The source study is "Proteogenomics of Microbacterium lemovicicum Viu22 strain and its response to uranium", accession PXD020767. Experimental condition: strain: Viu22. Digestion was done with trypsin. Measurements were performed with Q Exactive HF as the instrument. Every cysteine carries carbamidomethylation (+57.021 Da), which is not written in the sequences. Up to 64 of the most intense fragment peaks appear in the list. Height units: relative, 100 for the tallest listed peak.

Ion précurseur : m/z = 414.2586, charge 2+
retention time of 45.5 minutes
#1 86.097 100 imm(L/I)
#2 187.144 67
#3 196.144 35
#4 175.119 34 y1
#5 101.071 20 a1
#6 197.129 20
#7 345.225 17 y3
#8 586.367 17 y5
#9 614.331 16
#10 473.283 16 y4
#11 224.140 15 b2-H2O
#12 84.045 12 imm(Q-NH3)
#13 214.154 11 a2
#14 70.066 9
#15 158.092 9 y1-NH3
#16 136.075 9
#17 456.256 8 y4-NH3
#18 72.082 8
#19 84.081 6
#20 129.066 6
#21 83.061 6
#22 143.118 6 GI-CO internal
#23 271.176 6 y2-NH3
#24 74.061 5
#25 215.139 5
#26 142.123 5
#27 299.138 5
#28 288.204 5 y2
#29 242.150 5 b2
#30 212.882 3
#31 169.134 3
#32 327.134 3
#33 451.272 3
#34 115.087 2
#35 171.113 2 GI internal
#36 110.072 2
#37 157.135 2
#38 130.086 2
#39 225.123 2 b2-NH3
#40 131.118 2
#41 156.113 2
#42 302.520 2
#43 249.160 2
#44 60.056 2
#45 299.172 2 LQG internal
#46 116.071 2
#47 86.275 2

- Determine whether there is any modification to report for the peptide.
  Modifications to report: none.

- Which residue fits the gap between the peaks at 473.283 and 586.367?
  The gap is 113.084, which matches leucine or isoleucine (L/I), residue mass 113.084.

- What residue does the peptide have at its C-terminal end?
  Arginine (R)

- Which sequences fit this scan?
  QLLQGIR [confident]

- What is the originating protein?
  Glucose-6-phosphate dehydrogenase (zwf, A0ACD4BAP3, Microbacterium maritypicum), residues 98 to 104.